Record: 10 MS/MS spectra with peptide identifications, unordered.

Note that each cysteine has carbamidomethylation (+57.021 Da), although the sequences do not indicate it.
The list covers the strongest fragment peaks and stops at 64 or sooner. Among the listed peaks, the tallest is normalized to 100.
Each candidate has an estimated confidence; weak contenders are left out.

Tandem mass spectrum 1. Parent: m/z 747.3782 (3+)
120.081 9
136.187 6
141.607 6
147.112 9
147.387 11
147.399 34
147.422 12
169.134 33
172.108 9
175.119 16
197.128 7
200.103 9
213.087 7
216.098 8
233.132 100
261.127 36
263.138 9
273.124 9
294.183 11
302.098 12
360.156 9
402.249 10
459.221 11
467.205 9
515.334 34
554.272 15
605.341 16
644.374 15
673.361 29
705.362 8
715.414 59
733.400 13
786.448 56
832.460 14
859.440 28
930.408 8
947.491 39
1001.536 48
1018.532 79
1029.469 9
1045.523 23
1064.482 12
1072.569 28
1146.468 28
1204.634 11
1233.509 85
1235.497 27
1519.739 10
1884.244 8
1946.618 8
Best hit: QAPAIASPDTDTASQAAEILNR
Confidence in the match: probable
Chemical formula: C93H154N28O36
Error: +2.1 ppm
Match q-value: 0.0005
Protein's organism: Trichoplusia ni
Peak assignments: 175.119 = y1 | 402.249 = y3 | 515.334 = y4 | 644.374 = y5 | 715.414 = y6 | 786.448 = y7 | 1001.536 = y9 | 1072.569 = y10 | 200.103 = b2 | 172.108 = a2

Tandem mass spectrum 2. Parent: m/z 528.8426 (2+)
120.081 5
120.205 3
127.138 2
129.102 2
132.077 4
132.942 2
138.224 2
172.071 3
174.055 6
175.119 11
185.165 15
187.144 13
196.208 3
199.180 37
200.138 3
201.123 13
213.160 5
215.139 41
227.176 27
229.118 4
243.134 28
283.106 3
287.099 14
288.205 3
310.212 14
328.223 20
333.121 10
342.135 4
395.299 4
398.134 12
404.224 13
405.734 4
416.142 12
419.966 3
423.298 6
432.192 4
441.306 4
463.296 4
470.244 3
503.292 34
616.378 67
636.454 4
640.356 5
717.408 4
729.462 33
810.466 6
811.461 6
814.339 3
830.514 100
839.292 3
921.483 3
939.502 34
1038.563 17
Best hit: LLTLIVTGAR
Confidence in the match: confident
Chemical formula: C48H89N13O13
Error: +0.3 ppm
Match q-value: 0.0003
Peak assignments: 175.119 = y1 | 404.224 = y4 | 503.292 = y5 | 616.378 = y6 | 729.462 = y7 | 830.514 = y8 | 227.176 = b2 | 328.223 = b3 | 441.306 = b4 | 463.296 = y9-H2O 2+ | 310.212 = b3-H2O | 423.298 = b4-H2O | 199.180 = a2 | 185.165 = int(IV-CO) | 187.144 = int(LT-CO) | 201.123 = int(VT) | 213.160 = int(IV) | 215.139 = int(LT)

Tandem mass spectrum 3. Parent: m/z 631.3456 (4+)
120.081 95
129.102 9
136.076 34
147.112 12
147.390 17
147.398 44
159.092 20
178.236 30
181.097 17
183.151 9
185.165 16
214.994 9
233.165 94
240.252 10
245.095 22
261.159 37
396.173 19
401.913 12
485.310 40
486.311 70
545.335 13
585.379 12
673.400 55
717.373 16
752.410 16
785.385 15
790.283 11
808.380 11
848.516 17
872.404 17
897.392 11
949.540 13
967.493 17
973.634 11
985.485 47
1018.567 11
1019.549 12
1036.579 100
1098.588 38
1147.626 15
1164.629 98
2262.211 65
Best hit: FLITDRPSDVTIQSYLQELRK
Confidence in the match: probable
Chemical formula: C113H184N30O35
Error: -0.3 ppm
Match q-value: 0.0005
Peak assignments: 147.112 = y1 | 545.335 = y4 | 673.400 = y5 | 949.540 = y7 | 1036.579 = y8 | 1164.629 = y9 | 2262.211 = y19 | 261.159 = b2 | 129.102 = y1-H2O | 1018.567 = y8-H2O | 1019.549 = y8-NH3 | 1147.626 = y9-NH3 | 233.165 = a2 | 120.081 = imm F | 136.076 = imm Y

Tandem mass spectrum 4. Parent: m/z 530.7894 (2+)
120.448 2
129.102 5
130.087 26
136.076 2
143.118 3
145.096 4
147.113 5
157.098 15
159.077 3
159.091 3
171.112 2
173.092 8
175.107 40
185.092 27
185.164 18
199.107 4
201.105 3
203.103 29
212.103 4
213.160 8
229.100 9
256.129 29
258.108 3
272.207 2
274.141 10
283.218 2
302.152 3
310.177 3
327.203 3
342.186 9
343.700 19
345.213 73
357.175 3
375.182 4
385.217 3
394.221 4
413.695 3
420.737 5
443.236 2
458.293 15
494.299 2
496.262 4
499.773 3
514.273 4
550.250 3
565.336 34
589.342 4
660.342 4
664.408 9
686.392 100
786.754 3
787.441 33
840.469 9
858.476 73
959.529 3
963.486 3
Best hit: TTATPMLPTK
Confidence in the match: confident
Chemical formula: C46H81N11O15S
Error: +0.8 ppm
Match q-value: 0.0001
Protein's organism: Trichoplusia ni
Peak assignments: 147.113 = y1 | 345.213 = y3 | 458.293 = y4 | 589.342 = y5 | 686.392 = y6 | 343.700 = y6 2+ | 787.441 = y7 | 394.221 = y7 2+ | 858.476 = y8 | 959.529 = y9 | 203.103 = b2 | 274.141 = b3 | 129.102 = y1-H2O | 130.087 = y1-NH3 | 327.203 = y3-H2O | 385.217 = y7-H2O 2+ | 840.469 = y8-H2O | 420.737 = y8-H2O 2+ | 185.092 = b2-H2O | 256.129 = b3-H2O | 357.175 = b4-H2O | 175.107 = a2 | 145.096 = int(TA-CO) | 171.112 = int(TP-CO) | 173.092 = int(TA) | 199.107 = int(TP) | 201.105 = int(PM-CO) | 229.100 = int(PM) | 342.186 = int(PML) | 443.236 = int(TPML)

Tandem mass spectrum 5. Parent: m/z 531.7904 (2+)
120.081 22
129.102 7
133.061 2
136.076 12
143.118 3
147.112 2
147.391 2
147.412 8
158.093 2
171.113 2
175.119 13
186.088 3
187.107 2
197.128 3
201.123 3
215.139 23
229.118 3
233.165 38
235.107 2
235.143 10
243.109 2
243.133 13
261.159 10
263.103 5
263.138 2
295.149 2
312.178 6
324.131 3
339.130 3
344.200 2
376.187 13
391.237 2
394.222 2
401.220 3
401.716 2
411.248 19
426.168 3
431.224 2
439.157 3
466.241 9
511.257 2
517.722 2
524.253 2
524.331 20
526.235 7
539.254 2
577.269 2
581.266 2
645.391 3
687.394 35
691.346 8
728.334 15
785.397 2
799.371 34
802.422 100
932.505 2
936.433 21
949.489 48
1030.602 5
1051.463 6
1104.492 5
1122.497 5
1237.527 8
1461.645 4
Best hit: LFDYIVHR
Confidence in the match: confident
Chemical formula: C51H75N13O12
Error: +0.4 ppm
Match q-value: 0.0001
Peak assignments: 175.119 = y1 | 312.178 = y2 | 411.248 = y3 | 524.331 = y4 | 687.394 = y5 | 344.200 = y5 2+ | 802.422 = y6 | 401.716 = y6 2+ | 949.489 = y7 | 261.159 = b2 | 376.187 = b3 | 539.254 = b4 | 158.093 = y1-NH3 | 295.149 = y2-NH3 | 394.222 = y3-NH3 | 785.397 = y6-NH3 | 466.241 = y7-H2O 2+ | 233.165 = a2 | 511.257 = a4 | 235.107 = int(FD-CO) | 263.103 = int(FD) | 426.168 = int(FDY) | 120.081 = imm F | 136.076 = imm Y

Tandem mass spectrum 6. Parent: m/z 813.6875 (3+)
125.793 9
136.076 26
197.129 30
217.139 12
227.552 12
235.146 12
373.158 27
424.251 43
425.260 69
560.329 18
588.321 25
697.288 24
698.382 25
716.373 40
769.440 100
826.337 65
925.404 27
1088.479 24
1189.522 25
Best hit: LMNSDFNAEDLTYVETSSSCR
Confidence in the match: probable
Chemical formula: C100H155N27O40S2
Error: +1.7 ppm
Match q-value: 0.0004
Protein's organism: Trichoplusia ni
Peak assignments: 697.288 = y6 | 826.337 = y7 | 925.404 = y8 | 1088.479 = y9 | 1189.522 = y10 | 217.139 = a2 | 136.076 = imm Y

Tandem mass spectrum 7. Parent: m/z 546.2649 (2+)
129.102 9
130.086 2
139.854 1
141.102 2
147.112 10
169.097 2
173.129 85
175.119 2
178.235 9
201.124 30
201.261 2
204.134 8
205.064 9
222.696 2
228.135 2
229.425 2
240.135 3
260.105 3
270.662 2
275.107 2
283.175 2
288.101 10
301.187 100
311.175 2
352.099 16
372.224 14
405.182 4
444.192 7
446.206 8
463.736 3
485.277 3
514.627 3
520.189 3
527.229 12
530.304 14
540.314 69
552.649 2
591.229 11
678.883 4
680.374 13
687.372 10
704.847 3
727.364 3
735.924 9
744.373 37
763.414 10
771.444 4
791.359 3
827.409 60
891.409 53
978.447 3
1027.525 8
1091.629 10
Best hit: TVM(ox)GM(ox)PAAPGK
Confidence in the match: confident
Chemical formula: C45H78N12O15S2
Error: +0.1 ppm
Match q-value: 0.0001
Peak assignments: 147.112 = y1 | 204.134 = y2 | 301.187 = y3 | 372.224 = y4 | 540.314 = y6 | 270.662 = y6 2+ | 744.373 = y8 | 891.409 = y9 | 446.206 = y9 2+ | 201.124 = b2 | 405.182 = b4 | 129.102 = y1-H2O | 130.086 = y1-NH3 | 283.175 = y3-H2O | 680.374 = y8-CH4SO | 827.409 = y9-CH4SO | 173.129 = a2 | 141.102 = int(PA-CO) | 169.097 = int(PA) | 205.064 = int(M(ox)G) | 240.135 = int(PAA) | 352.099 = int(M(ox)GM(ox))

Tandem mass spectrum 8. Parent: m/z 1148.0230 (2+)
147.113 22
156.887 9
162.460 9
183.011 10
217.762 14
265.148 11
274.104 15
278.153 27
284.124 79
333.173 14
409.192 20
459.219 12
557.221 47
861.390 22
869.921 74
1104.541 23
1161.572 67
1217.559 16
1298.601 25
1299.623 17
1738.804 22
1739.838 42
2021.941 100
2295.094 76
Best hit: TGDPADPNTQHGPQIDELMMK
Confidence in the match: probable
Chemical formula: C95H151N27O35S2
Error: +0.3 ppm
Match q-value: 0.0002
Protein's organism: Trichoplusia ni
Peak assignments: 147.113 = y1 | 278.153 = y2 | 409.192 = y3 | 1104.541 = y9 | 1161.572 = y10 | 1738.804 = y15 | 869.921 = y15 2+ | 2021.941 = y18 | 274.104 = b3 | 557.221 = b6 | 861.390 = y15-NH3 2+ | 284.124 = int(DPA)

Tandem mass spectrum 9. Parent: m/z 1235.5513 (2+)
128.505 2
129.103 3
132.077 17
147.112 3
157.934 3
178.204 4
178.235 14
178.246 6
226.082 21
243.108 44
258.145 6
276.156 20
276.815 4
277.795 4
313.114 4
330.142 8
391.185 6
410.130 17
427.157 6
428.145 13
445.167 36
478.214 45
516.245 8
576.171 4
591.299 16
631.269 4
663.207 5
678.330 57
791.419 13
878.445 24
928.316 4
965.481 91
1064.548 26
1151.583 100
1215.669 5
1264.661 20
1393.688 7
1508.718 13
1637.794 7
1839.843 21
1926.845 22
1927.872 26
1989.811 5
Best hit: NQSDVSSDEDEISVSSLSISDEK
Confidence in the match: confident
Chemical formula: C98H160N26O48
Error: +0.1 ppm
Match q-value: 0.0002
Protein's organism: Trichoplusia ni
Peak assignments: 147.112 = y1 | 276.156 = y2 | 391.185 = y3 | 478.214 = y4 | 591.299 = y5 | 678.330 = y6 | 791.419 = y7 | 878.445 = y8 | 965.481 = y9 | 1064.548 = y10 | 1151.583 = y11 | 1264.661 = y12 | 1393.688 = y13 | 1508.718 = y14 | 1637.794 = y15 | 1839.843 = y17 | 1926.845 = y18 | 243.108 = b2 | 330.142 = b3 | 445.167 = b4 | 631.269 = b6 | 129.103 = y1-H2O | 258.145 = y2-H2O | 226.082 = b2-NH3 | 313.114 = b3-NH3 | 427.157 = b4-H2O | 428.145 = b4-NH3

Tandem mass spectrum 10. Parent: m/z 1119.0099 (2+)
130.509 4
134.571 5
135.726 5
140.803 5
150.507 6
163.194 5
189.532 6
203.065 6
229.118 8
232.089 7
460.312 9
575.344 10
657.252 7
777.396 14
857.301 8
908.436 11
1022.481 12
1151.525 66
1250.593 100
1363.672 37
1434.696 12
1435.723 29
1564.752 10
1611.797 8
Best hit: IDEDSNEAIVENMSDDSLIK
Confidence in the match: confident
Chemical formula: C91H149N23O40S
Error: -0.0 ppm
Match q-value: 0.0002
Protein's organism: Trichoplusia ni
Peak assignments: 460.312 = y4 | 575.344 = y5 | 777.396 = y7 | 908.436 = y8 | 1022.481 = y9 | 1151.525 = y10 | 1250.593 = y11 | 1363.672 = y12 | 1434.696 = y13 | 229.118 = b2 | 203.065 = int(DS)

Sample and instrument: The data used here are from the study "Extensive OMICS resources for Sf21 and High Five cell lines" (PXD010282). Organisms in this study: Spodoptera frugiperda and Trichoplusia ni. Proteolysis: trypsin. Peaks come from MaxQuant's processed lists, in which most multiply charged fragments are given as 1+.